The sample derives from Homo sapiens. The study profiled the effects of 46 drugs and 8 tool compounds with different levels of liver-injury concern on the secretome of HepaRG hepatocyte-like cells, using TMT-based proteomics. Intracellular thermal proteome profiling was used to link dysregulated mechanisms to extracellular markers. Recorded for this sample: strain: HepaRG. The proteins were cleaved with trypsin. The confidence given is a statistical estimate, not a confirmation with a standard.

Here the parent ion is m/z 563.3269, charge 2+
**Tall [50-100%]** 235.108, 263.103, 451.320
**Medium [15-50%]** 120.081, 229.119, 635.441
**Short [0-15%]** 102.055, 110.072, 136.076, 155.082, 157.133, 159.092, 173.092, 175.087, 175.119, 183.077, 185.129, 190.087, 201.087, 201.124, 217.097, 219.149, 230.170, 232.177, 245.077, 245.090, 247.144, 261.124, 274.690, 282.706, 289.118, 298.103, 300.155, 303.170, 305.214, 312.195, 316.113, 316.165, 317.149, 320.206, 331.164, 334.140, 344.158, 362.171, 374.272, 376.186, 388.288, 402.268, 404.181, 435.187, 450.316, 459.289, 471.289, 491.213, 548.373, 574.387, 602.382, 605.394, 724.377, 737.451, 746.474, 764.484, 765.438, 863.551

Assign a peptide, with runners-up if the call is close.
DFVEALK[TMTpro]
Confidence: 0.85

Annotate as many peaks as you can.
451.320 (y1) | 635.441 (y3) | 764.484 (y4) | 863.551 (y5) | 263.103 (b2) | 362.171 (b3) | 491.213 (b4) | 746.474 (y4-H2O) | 245.090 (b2-H2O) | 344.158 (b3-H2O) | 235.108 (a2) | 157.133 (internal-AL-CO) | 173.092 (internal-EA-CO) | 183.077 (internal-EA-H2O) | 185.129 (internal-AL) | 201.087 (internal-EA) | 201.124 (internal-VE-CO) | 219.149 (internal-FV-CO) | 229.119 (internal-VE) | 247.144 (internal-FV) | 300.155 (internal-VEA) | 376.186 (internal-FVE) | 102.055 (E immonium) | 120.081 (F immonium) | 305.214 (intact tag)